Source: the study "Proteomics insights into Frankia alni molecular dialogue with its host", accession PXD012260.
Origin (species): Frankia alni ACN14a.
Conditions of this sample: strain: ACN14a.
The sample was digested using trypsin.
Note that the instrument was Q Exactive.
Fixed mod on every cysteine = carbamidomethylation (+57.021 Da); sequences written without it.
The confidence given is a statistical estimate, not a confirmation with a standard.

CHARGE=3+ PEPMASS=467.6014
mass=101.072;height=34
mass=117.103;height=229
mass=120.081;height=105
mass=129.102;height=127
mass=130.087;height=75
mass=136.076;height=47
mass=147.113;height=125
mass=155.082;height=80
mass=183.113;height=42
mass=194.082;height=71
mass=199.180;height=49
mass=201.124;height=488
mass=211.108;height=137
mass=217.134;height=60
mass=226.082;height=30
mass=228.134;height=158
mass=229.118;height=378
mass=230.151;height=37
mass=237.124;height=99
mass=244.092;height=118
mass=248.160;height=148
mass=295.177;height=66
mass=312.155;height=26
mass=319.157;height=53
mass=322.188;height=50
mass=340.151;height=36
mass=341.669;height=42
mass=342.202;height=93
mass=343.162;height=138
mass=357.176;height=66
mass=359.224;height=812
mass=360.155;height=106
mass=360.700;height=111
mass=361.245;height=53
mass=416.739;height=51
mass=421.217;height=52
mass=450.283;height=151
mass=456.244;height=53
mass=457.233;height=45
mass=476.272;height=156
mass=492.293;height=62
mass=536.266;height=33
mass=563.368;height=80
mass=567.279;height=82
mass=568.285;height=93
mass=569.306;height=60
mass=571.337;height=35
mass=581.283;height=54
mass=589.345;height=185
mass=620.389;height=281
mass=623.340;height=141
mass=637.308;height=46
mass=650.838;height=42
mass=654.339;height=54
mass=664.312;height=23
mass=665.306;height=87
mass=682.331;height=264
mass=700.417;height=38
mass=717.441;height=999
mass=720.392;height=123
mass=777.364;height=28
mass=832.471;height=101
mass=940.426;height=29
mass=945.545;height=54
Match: VQDLLDPGIFRK
Est. probability: 99%
Not ruled out: none close
Modified residues: none
Calculated monoisotopic mass: 1399.7823 Da
Mass error: +0.0 ppm
Explained intensity: 63%
Bonds covered: 9 of 11
Organism: Frankia alni
Residues the ladder does not order: V1-Q2, F10-R11
Identified fragments: 147.113 -> y1, 450.283 -> y3, 563.368 -> y4, 620.389 -> y5, 717.441 -> y6, 359.224 -> y6(2+), 832.471 -> y7, 416.739 -> y7(2+), 945.545 -> y8, 228.134 -> b2, 343.162 -> b3, 456.244 -> b4, 129.102 -> y1-H2O, 130.087 -> y1-NH3, 217.134 -> y3-NH3(2+), 700.417 -> y6-NH3, 211.108 -> b2-NH3, 155.082 -> internal PG, 201.124 -> internal DL-CO, 229.118 -> internal DL, 244.092 -> internal QD, 342.202 -> internal DLL, 357.176 -> internal QDL, 457.233 -> internal DLLD, 571.337 -> internal PGIFR, 101.072 -> imm Q, 120.081 -> imm F
Looks chimeric with: TYRFNPFDLTK, 3+, precursor 467.91. Ions: 248.160 -> y2, 361.245 -> y3, 421.217 -> b3, 476.272 -> y4, 568.285 -> b4, 623.340 -> y5, 682.331 -> b5, 720.392 -> y6